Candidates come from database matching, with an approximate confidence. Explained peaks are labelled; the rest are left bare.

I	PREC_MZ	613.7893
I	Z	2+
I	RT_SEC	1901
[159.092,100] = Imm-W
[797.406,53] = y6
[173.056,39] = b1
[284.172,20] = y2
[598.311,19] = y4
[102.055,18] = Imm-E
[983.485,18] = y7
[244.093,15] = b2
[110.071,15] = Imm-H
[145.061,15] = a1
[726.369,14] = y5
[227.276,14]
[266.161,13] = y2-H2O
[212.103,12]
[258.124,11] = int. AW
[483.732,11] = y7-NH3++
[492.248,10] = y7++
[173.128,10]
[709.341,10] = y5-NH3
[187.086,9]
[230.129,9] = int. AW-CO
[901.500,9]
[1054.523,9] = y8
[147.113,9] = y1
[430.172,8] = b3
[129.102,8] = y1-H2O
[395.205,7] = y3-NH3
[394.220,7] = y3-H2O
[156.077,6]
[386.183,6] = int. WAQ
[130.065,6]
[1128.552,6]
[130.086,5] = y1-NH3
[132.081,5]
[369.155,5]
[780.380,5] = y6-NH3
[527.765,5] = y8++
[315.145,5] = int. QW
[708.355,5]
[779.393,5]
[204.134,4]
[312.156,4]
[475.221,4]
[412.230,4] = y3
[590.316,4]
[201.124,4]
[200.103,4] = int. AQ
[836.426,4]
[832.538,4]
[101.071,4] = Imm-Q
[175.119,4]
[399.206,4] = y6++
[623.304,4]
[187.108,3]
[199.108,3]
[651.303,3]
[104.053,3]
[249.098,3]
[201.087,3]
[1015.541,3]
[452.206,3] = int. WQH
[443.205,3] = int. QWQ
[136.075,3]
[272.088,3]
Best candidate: [Carbamyl]-EAWAQWQHK
Conf.: 90%
Mods: carbamylation on the N-terminus; Chemical formula: C56H75N17O15; Error: +1.0 ppm; Share of listed intensity explained: 76%; Backbone bonds with an ion: 8 of 8; Measured neutral mass: 1225.564 Da; Order not fixed by the main ion series: none

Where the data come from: Digestion: trypsin. Fragmentation = HCD.